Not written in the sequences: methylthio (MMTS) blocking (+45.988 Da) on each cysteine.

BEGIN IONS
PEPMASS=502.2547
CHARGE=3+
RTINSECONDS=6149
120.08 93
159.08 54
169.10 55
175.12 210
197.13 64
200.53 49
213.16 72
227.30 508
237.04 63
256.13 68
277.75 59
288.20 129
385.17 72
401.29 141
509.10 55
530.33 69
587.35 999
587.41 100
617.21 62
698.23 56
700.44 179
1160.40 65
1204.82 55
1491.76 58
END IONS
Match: LGPASECTLGELLR
ID confidence: 0.90
PTMs: only the fixed ones; Calculated mass: 1503.7425 Da; Error: -0.2 ppm; Share of listed intensity explained: 59%; Backbone bonds with an ion: 6 of 13; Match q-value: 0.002; Precursor neutral mass: 1503.742 Da
Annotated peaks: internal-AS = 159.08, internal-PA = 169.10, y1 = 175.12, internal-PAS = 256.13, y2 = 288.20, internal-PASE = 385.17, y3 = 401.29, y4 = 530.33, y5 = 587.35, y6 = 700.44

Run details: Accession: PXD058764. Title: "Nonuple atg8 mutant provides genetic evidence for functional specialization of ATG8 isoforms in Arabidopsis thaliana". Biological source: Arabidopsis thaliana. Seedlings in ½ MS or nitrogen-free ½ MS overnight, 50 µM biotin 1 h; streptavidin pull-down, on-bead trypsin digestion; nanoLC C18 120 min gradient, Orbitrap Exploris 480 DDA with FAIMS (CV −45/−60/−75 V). The sample: strain: Col-0; material: seedlings, 7-day-old; extract: streptavidin pull-down of biotinylated proteins, on-bead trypsin digest. Peptides were produced with trypsin as the protease. Run on Orbitrap Exploris 480, fragmented with HCD.